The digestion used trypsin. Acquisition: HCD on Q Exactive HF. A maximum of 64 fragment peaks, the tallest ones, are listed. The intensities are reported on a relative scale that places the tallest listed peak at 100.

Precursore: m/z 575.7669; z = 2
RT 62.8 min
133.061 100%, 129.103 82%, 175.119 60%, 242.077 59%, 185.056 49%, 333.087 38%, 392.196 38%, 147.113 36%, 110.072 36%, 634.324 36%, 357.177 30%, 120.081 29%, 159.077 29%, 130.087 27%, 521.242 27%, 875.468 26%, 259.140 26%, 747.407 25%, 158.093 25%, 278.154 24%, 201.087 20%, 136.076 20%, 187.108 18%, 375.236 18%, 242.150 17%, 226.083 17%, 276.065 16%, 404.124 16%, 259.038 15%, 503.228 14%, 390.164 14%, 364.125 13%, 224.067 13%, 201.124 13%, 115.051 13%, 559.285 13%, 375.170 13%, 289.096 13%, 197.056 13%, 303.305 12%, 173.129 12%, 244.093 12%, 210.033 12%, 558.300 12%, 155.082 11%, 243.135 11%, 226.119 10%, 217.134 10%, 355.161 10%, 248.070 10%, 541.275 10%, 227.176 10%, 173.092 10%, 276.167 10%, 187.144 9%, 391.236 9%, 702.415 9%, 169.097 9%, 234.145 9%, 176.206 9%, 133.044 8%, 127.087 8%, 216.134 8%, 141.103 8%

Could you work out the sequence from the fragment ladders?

The precursor sits at m/z 575.7669 with charge 2+, so the neutral mass is 1149.519 Da.

From the C-terminus, the y series, with water plus one proton (19.018) as its origin:
y1 147.113: +128.095 = K
y2 278.154: +131.041 = M
y3 392.196: +114.042 = N
y4 521.242: +129.046 = E
y5 634.324: +113.082 = L/I
y6 747.407: +113.083 = L/I
y? 875.468: +128.061 = a gap (could be Q, or A + G, in either order)
Subtract the last y ion from the whole peptide (MH+): 275.06 = a gap (could be C(+57.02) + D, in either order)

b ions: N-terminus first, starting mass one proton (1.007):
b2 276.065: +275.058 = a gap (could be C(+57.02) + D, in either order)
b3 333.087: +57.022 = G
b4 404.124: +71.037 = A

From these steps alone: [gap 275.058]GALLENMK. Any L could be I.

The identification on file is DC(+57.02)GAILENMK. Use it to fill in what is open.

Gap 275.058 -> DC(+57.02) (275.058)
Its calculated mass is 1149.516 Da, and the precursor gives 1149.519.

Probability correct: 99%
Peak labels:
* 129.103 = y(1)-H2O+
* 130.087 = y(1)-NH3+
* 133.044 = imm. C(cam)
* 147.113 = y(1)+
* 242.150 = int GAI
* 248.070 = a(2)+
* 276.065 = b(2)+
* 278.154 = y(2)+
* 289.096 = int C(+57.02)GA
* 333.087 = b(3)+
* 357.177 = int LEN
* 375.170 = y(3)-NH3+
* 392.196 = y(3)+
* 404.124 = b(4)+
* 503.228 = y(4)-H2O+
* 521.242 = y(4)+
* 634.324 = y(5)+
* 747.407 = y(6)+
* 875.468 = y(8)+